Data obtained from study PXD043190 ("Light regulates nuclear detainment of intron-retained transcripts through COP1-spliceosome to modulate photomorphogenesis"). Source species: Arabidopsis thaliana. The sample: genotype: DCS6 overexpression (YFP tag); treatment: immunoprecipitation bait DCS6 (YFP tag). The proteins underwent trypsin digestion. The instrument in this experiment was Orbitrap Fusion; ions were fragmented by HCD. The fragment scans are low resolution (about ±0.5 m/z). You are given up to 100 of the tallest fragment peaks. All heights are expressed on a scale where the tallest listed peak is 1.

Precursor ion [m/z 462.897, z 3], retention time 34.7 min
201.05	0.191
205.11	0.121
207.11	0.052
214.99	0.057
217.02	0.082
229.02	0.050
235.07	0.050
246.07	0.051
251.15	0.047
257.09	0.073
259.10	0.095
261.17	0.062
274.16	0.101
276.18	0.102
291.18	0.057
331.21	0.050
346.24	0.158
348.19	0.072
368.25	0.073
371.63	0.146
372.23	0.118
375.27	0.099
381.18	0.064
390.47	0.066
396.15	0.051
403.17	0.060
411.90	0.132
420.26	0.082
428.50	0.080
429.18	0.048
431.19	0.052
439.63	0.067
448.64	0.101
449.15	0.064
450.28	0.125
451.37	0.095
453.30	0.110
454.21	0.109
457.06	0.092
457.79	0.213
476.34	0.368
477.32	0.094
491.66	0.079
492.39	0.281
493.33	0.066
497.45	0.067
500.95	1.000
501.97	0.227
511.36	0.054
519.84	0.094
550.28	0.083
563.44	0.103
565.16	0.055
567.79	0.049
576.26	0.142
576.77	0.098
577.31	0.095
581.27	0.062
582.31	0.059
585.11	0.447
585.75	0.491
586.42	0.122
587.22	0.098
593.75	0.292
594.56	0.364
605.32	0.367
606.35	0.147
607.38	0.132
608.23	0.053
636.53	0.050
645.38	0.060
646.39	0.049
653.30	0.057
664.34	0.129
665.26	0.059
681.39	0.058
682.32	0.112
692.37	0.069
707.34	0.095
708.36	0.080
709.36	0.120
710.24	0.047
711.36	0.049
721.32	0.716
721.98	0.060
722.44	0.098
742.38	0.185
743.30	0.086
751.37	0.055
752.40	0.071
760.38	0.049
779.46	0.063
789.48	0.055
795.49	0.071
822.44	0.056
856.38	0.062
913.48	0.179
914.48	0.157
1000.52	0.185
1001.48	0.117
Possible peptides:
#1 SLWSGNHETVTR, 99%
Chemical formula: C59H91N19O20 | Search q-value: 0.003 | Measured neutral mass: 1385.669 Da | Stretches of unproven order: S1-L2, T11-R12
Explained peaks:
276.18	y2
375.27	y3
476.34	y4
605.32	y5
742.38	y6
371.63	y6^2
856.38	y7
913.48	y8
1000.52	y9
500.95	y9^2
593.75	y10^2
201.05	b2
645.38	b6
477.32	y4 M+1
606.35	y5 M+1
743.30	y6 M+1
1001.48	y9 M+1